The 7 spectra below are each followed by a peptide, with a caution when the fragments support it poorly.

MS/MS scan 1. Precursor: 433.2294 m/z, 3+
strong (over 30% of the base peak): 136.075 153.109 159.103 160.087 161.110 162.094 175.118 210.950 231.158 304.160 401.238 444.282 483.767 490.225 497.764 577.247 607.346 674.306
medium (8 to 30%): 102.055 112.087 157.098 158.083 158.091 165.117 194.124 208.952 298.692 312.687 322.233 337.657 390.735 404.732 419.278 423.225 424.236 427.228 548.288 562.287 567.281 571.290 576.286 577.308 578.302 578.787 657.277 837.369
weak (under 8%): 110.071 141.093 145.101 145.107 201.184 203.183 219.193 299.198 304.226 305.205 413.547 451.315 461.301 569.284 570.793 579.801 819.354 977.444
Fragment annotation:
175.12,y1
304.16,y2
490.23,y4
674.31,y6
337.66,y6 2+
837.37,y7
231.16,b1 2+
312.69,b2 2+
404.73,b4 2+
497.76,b6 2+
562.29,b7 2+
158.09,y1-NH3
657.28,y6-NH3
819.35,y7-H2O
607.35,b2-NH3
424.24,b5-H2O 2+
427.23,p-H2O 3+
102.06,E immonium
112.09,R-NH3 immonium
136.08,Y immonium
Top hit: (itraq8)-RYPSGEER
Certainty: almost certain
Precursor error: -5.0 ppm
Neutral mass: 1296.666 Da

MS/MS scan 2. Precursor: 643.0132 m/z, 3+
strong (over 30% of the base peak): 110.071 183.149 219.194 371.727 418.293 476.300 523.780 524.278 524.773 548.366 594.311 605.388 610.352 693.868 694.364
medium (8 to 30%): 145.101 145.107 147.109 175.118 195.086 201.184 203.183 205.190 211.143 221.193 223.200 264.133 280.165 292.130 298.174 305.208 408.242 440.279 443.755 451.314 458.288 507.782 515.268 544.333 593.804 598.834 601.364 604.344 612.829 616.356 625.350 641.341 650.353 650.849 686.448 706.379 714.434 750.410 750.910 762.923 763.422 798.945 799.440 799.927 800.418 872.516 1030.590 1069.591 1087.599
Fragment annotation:
451.31,y1
548.37,y2
605.39,y3
371.73,y4 2+
443.76,y6 2+
507.78,y8 2+
418.29,b1
706.38,y13-H3PO4 2+
544.33,b3-H3PO4
714.43,b5-H3PO4
872.52,b7-H3PO4
1087.60,b10-H3PO4
612.83,b11-H3PO4 2+
641.34,b12-H3PO4 2+
610.35,p-H3PO4 3+
110.07,H immonium
305.21,intact tag
Top hit: (itraq8)-IGS(ph)GLTGASGHGPK(itraq8)
Certainty: almost certain
Precursor error: -0.4 ppm
Neutral mass: 1926.018 Da

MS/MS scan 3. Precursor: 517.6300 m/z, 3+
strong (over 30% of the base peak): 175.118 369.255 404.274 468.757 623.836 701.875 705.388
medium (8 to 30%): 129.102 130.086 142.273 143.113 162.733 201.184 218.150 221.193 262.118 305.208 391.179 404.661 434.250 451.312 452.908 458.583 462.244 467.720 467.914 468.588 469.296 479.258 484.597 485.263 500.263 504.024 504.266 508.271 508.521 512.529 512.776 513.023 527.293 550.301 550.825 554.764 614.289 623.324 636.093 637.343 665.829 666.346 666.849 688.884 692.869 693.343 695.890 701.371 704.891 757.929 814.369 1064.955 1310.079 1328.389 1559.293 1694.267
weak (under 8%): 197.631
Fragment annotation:
175.12,y1
614.29,y4
814.37,y6
369.26,b1 2+
469.30,b3 2+
550.83,b4 2+
688.88,b6 2+
305.21,intact tag
Top hit: (itraq8)-K(itraq8)AEYFER
Certainty: more likely than not
Neutral mass: 1549.868 Da

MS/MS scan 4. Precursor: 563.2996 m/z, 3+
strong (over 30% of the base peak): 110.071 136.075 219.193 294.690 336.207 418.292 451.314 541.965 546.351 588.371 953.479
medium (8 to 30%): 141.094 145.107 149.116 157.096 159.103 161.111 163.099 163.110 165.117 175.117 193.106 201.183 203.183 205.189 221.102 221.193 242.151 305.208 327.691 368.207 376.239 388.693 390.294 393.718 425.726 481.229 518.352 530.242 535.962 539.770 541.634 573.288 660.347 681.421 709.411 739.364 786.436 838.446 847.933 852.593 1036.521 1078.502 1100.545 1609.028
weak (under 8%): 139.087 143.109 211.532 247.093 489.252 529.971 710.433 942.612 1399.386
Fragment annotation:
451.31,y1
588.37,y2
294.69,y2 2+
368.21,y3 2+
418.29,b1
546.35,b2
709.41,b3
838.45,b4
953.48,b5
336.21,y3-CH4SO 2+
786.44,y4-CH4SO
1036.52,b6-CH4SO
390.29,a1
518.35,a2
681.42,a3
541.97,p-CH4SO 3+
110.07,H immonium
136.08,Y immonium
305.21,intact tag
Top hit: (itraq8)-LQYEDM(ox)HK(itraq8)
Certainty: almost certain
Precursor error: -5.4 ppm
Neutral mass: 1686.877 Da

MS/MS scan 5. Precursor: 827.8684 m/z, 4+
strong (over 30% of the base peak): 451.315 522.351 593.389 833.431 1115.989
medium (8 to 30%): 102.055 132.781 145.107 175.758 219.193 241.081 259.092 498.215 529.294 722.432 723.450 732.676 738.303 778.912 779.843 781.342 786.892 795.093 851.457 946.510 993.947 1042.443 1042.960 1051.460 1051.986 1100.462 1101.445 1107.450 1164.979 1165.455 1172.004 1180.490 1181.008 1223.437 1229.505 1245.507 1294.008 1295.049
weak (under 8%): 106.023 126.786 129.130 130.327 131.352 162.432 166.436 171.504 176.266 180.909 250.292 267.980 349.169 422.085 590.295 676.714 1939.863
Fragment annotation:
451.32,y1
522.35,y2
593.39,y3
722.43,y4
833.43,b5
946.51,b6
786.89,b11 2+
1042.96,b15 2+
1100.46,b16 2+
1164.98,b17 2+
1229.51,b18 2+
1294.01,b19 2+
993.95,b15-H3PO4 2+
1051.46,b16-H3PO4 2+
1115.99,b17-H3PO4 2+
241.08,EE-H2O internal
259.09,EE internal
102.06,E immonium
Top hit: (itraq8)-LNDEGIPDREETS(ph)EDDEEEEAAK(itraq8)
Certainty: more likely than not
Other contenders: (itraq8)-LNDEGIPDREET(ph)SEDDEEEEAAK(itraq8) [less likely]
Neutral mass: 3307.444 Da

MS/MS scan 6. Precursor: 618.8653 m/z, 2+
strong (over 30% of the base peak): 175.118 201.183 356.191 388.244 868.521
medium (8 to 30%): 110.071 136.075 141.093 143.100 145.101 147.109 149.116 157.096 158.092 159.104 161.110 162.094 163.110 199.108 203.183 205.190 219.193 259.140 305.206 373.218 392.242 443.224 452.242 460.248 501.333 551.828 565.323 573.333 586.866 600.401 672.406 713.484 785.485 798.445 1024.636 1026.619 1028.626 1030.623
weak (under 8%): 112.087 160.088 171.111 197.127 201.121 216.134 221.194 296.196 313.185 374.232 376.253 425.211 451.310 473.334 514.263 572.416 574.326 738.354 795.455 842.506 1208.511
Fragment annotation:
175.12,y1
373.22,y3
460.25,y4
573.33,y5
672.41,y6
785.49,y7
452.24,b1
565.32,b2
158.09,y1-NH3
259.14,y2-NH3
356.19,y3-NH3
443.22,y4-NH3
501.33,b2-CH4SO
600.40,b3-CH4SO
713.48,b4-CH4SO
586.87,p-CH4SO 2+
112.09,R-NH3 immonium
Top hit: (itraq8)-M(ox)LVLSPTR
Certainty: almost certain
Precursor error: -4.4 ppm
Neutral mass: 1235.716 Da

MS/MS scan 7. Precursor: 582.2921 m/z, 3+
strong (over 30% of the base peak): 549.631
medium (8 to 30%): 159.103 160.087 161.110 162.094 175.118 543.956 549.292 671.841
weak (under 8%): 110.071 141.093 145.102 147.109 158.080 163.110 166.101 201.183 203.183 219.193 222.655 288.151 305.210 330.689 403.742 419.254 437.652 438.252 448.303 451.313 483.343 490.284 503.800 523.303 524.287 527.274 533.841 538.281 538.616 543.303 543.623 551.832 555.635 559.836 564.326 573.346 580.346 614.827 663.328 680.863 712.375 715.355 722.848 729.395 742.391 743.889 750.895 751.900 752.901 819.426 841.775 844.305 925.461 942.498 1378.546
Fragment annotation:
175.12,y1
222.66,y3 2+
573.35,y4
330.69,y5 2+
419.25,b1
490.28,b2
819.43,b5
729.40,y6-H3PO4
942.50,y8-H3PO4
614.83,y11-H3PO4 2+
549.63,p-H3PO4 3+
305.21,intact tag
Top hit: (itraq8)-NASQNVS(ph)SERLR
Certainty: more likely than not
Other contenders: (itraq8)-NASQNVSS(ph)ERLR [less likely]
Neutral mass: 1743.854 Da

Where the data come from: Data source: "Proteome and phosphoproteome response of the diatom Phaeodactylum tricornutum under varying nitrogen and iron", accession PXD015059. Sampled organism(s): Phaeodactylum tricornutum. Enzyme used for proteolysis: trypsin. Data acquired on LTQ Orbitrap Velos.